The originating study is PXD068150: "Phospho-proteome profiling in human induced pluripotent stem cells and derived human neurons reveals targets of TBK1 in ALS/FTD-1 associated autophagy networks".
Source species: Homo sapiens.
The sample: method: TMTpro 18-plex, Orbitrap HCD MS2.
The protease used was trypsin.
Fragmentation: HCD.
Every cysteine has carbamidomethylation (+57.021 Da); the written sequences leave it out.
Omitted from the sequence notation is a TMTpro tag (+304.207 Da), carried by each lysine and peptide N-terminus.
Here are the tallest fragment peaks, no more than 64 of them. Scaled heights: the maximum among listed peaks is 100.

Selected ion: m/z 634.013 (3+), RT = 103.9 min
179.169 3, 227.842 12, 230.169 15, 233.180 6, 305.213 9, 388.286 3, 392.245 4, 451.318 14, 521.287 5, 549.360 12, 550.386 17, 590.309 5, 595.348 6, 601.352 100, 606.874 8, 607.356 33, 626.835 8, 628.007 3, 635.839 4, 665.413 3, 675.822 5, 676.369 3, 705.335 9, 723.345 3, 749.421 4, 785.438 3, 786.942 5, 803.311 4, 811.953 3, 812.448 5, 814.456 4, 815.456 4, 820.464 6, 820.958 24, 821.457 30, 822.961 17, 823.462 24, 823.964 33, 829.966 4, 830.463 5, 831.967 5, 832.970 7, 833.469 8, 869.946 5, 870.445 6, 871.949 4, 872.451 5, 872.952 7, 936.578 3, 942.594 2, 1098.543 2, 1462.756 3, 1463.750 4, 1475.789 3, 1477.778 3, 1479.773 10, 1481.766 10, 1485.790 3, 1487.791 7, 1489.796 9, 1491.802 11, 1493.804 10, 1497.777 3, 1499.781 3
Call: SES(ph)DKDVK [99%]
Modifications: phosphorylation on S3; Calculated mass: 1899.0172 Da; Share of listed intensity explained: 35%; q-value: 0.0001; Source protein: Serine/arginine-rich splicing factor 11 (SRSF11, Q05519); Protein positions: 412-419; Precursor neutral mass: 1899.017 Da
Assignments:
179.169 3 unknown, 227.842 12 unknown, 230.169 15 unknown, 233.180 6 unknown, 305.213 9 intact tag, 388.286 3 unknown, 392.245 4 b1, 451.318 14 y1, 521.287 5 b2, 549.360 12 y4++, 550.386 17 y2, 590.309 5 b3-H3PO4, 595.348 6 unknown, 601.352 100 precursor-H3PO4+++, 606.874 8 y5++, 607.356 33 unknown, 626.835 8 b6-H3PO4++, 628.007 3 precursor-H2O+++, 635.839 4 unknown, 665.413 3 y3, 675.822 5 b6++, 676.369 3 b7-H3PO4++, 705.335 9 b4-H3PO4, 723.345 3 unknown, 749.421 4 unknown, 785.438 3 unknown, 786.942 5 unknown, 803.311 4 b4, 811.953 3 unknown, 812.448 5 unknown, 814.456 4 unknown, 815.456 4 unknown, 820.464 6 unknown, 820.958 24 unknown, 821.457 30 unknown, 822.961 17 unknown, 823.462 24 unknown, 823.964 33 unknown, 829.966 4 unknown, 830.463 5 unknown, 831.967 5 unknown, 832.970 7 unknown, 833.469 8 unknown, 869.946 5 unknown, 870.445 6 unknown, 871.949 4 unknown, 872.451 5 unknown, 872.952 7 unknown, 936.578 3 unknown, 942.594 2 unknown, 1098.543 2 unknown, 1462.756 3 unknown, 1463.750 4 unknown, 1475.789 3 unknown, 1477.778 3 unknown, 1479.773 10 unknown, 1481.766 10 unknown, 1485.790 3 unknown, 1487.791 7 unknown, 1489.796 9 unknown, 1491.802 11 unknown, 1493.804 10 unknown, 1497.777 3 unknown, 1499.781 3 unknown